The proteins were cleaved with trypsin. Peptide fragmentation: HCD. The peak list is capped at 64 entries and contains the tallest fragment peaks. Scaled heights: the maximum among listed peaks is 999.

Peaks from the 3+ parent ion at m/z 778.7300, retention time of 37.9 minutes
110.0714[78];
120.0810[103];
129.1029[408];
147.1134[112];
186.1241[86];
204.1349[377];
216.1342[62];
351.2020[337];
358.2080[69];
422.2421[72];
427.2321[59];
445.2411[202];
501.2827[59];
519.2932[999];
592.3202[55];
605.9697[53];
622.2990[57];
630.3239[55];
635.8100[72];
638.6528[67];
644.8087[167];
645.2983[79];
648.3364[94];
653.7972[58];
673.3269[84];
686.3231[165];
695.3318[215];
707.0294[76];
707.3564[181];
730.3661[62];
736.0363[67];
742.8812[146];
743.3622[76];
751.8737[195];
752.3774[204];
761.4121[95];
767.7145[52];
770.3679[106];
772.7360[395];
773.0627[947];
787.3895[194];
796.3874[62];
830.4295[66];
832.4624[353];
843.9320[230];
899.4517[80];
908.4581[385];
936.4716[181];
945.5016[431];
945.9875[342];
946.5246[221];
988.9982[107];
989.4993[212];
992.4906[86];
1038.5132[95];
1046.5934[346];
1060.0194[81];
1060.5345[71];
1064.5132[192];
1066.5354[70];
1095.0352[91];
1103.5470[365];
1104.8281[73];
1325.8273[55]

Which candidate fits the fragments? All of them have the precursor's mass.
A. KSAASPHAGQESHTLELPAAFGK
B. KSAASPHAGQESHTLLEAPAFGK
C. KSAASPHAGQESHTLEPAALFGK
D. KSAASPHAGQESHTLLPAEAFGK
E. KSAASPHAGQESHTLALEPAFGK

Choice E, KSAASPHAGQESHTLALEPAFGK.

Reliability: strong, 90%
Assigned peaks:
* 110.0714 = imm H
* 120.0810 = imm F
* 129.1029 = y1-H2O
* 147.1134 = y1
* 186.1241 = y2-H2O
* 204.1349 = y2
* 216.1342 = b2
* 351.2020 = y3
* 358.2080 = b4
* 422.2421 = y4
* 427.2321 = b5-H2O
* 445.2411 = b5
* 519.2932 = y5
* 592.3202 = y11++
* 630.3239 = y6-H2O
* 635.8100 = b13-H2O++
* 644.8087 = b13++
* 648.3364 = y6
* 686.3231 = b14-H2O++
* 695.3318 = b14++
* 707.0294 = y21+++
* 736.0363 = y22+++
* 743.3622 = b15-NH3++
* 751.8737 = b15++
* 752.3774 = b15++ M+1
* 761.4121 = y7
* 772.7360 = precursor-H2O+++
* 773.0627 = precursor-NH3+++
* 787.3895 = b16++
* 832.4624 = y8
* 843.9320 = b17++
* 899.4517 = b18-H2O++
* 908.4581 = b18++
* 936.4716 = y18-H2O++
* 988.9982 = y19++
* 989.4993 = y19++ M+1
* 992.4906 = b20++
* 1046.5934 = y10
* 1060.0194 = y21++
* 1064.5132 = b11
* 1095.0352 = y22-NH3++
* 1103.5470 = y22++